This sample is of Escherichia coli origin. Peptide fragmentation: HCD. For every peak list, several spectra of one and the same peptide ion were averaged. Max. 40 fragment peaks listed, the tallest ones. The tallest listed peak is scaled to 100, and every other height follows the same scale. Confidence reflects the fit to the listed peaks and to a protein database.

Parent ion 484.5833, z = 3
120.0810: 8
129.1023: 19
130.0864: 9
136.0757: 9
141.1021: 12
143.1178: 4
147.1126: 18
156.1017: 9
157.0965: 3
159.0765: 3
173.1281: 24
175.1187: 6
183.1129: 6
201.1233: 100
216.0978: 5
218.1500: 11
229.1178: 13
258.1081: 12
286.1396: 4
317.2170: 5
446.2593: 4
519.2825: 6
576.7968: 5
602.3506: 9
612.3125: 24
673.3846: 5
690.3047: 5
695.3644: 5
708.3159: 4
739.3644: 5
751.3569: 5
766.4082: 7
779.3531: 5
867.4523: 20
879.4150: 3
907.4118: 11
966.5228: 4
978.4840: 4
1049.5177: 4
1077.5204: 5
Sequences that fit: {"DIADAVTAAGVEVAK plus a sodium ion in place of a proton (+21.982 Da), site not determined": "very strong, 99%"}
Protein match: Large ribosomal subunit protein bL9 (rplI, P0A7R1)
Protein positions: 98-112
Organism: Escherichia coli
Marked peaks: y1-H2O = 129.10; y1-NH3 = 130.09; y1 = 147.11; internal GV = 157.10; a2 = 201.12; y2 = 218.15; b2 = 229.12; internal ADA = 258.11; internal DAV = 286.14; y3 = 317.22; y11++ = 519.28; y12++ = 576.80; y13++ = 612.31; y7 = 695.36; b8-H2O = 739.36; y8 = 766.41; y9 = 867.45; y10 = 966.52